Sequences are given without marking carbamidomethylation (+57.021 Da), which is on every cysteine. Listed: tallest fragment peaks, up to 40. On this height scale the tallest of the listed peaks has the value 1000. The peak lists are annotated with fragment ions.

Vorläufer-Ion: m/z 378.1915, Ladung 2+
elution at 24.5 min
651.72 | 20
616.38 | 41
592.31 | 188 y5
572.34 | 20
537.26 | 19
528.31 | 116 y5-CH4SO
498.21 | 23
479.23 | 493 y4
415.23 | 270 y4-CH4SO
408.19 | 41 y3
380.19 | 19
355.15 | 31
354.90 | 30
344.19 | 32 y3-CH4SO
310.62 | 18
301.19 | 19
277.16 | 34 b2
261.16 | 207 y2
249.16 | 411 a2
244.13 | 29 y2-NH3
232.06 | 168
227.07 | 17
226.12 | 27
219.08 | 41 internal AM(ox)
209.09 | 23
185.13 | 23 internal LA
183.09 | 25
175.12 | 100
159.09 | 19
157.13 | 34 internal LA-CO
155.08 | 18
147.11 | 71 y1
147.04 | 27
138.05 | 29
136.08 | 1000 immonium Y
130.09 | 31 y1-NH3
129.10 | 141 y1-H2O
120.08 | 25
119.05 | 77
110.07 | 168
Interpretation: YLAM(ox)NK, confident, 99%
Modified residues: oxidation on M4
Elemental formula: C33H54N8O10S
Precursor neutral mass: 754.368 Da
Order taken from the database: none

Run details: organism=Homo sapiens. Dissociation method: HCD.